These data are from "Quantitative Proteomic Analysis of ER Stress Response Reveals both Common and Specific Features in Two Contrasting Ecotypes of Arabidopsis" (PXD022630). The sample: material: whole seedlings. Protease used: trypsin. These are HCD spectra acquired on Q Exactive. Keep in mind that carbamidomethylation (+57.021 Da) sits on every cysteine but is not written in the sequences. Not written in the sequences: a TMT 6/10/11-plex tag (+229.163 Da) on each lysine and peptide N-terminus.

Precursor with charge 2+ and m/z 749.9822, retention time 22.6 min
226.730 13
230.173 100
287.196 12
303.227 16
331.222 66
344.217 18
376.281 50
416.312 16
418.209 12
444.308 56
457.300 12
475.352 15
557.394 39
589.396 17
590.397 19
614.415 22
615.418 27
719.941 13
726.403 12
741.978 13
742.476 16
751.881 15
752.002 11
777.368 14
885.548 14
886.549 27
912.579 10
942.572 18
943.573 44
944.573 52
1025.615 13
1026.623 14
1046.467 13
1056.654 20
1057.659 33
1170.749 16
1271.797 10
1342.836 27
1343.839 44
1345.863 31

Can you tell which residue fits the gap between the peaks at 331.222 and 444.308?
Taking the difference yields 113.086, in agreement with leucine or isoleucine (L/I), residue mass 113.084.

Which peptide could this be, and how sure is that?
1) TILGPAQNVK (high, 99%)

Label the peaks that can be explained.
intact tag	230.173
a1	303.227
b1	331.222
y1	376.281
a2	416.312
b2	444.308
y2	475.352
b3	557.394
y3	589.396
b4	614.415
y6	885.548
y7	942.572